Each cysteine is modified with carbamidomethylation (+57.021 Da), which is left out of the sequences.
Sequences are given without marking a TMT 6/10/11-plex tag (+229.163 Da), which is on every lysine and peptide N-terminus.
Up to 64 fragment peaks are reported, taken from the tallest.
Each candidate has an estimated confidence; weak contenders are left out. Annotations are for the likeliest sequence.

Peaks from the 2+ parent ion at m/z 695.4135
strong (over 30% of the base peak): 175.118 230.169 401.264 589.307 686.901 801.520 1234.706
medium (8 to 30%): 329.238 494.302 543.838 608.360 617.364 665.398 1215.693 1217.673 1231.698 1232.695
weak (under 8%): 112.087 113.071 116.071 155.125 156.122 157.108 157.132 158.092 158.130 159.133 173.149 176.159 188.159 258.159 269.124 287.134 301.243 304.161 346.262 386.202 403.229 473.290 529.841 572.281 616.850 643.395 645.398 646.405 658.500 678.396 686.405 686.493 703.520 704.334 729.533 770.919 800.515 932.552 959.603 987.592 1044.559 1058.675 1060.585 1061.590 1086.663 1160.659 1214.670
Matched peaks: y1 +R 175.12 | y2 +E 304.16 | y3 +V 403.23 | y4 +W 589.31 | y5 +D 704.33 | y6 +K 1061.59 | b1 +V 329.24 | b2 +K 686.49 | b3 +D 801.52 | b4 +W 987.59 | b4²⁺ 494.30 | b5 +V 1086.66 | b5²⁺ 543.84 | b6²⁺ +E 608.36 | y1-H2O 157.11 | y1-NH3 158.09 | y2-NH3 287.13 | y3-NH3 386.20 | y4-NH3 572.28 | y6-NH3 1044.56 | a1 301.24 | a2 658.50 | a4 959.60 | a5 1058.68 | parent-H2O²⁺ 686.41 | parent-NH3²⁺ 686.90 | KD internal 473.29 | Imm-R-NH3 112.09 | intact tag 230.17
Best hit: VKDWVER, confident, 99%
Elemental formula: C58[13C]8H106N14[15N]2O16
Monoisotopic mass: 1388.8182 Da
Precursor error: -4.1 ppm
Intensity explained: 61%
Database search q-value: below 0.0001
Taxon: Mus musculus
Observed mass: 1388.812 Da

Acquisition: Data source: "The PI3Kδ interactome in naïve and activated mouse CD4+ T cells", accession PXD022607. Species of origin: Mus musculus. Experimental condition: material: CD4+ T cell blasts; extract: streptavidin affinity purification; mixed: p110δ-AviTag vs control pull-down, unstimulated vs TCR-stimulated. Peptides were generated by digestion with trypsin. Acquisition details: instrument Q Exactive Plus, fragmentation HCD.